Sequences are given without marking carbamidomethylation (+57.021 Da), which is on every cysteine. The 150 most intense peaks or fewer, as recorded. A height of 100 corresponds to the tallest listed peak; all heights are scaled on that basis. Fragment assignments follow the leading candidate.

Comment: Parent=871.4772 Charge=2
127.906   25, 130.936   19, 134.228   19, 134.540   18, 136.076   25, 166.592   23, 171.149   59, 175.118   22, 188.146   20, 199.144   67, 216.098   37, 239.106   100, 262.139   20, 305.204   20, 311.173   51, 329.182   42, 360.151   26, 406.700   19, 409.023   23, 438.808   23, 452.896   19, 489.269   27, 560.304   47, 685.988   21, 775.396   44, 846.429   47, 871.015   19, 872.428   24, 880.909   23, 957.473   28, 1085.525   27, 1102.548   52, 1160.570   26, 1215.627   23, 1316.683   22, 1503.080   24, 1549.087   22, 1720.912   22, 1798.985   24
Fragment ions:
262.139: y2
489.269: y4
560.304: y5
775.396: y7
846.429: y8
1102.548: y10
1215.627: y11
1316.683: y12
199.144: b2
957.473: y9-NH3
1085.525: y10-NH3
171.149: a2
216.098: internal NT
311.173: internal LNT-H2O
329.182: internal LNT
Peptide candidates:
1. VVLNTLQQASQAQVDK, probability 0.99
Modified residues: none; Chemical formula: C74H128N22O26; Calculated mass: 1740.9370 Da; Backbone bonds with an ion: 9 of 15; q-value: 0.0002; Protein's organism: Homo sapiens

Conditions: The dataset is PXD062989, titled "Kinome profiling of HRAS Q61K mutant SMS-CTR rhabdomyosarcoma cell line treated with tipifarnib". Sample source (organism): Homo sapiens. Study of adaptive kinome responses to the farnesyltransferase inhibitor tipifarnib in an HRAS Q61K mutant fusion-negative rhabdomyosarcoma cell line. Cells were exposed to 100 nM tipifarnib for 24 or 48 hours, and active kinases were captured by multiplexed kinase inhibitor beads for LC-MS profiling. Conditions of this sample: strain: SMS-CTR; material: rhabdomyosarcoma cell line; genotype: HRAS Q61K mutant; extract: multiplexed kinase inhibitor bead enrichment. Digestion protease: trypsin. The mass spectrometer used was Q Exactive HF, with HCD as the fragmentation method.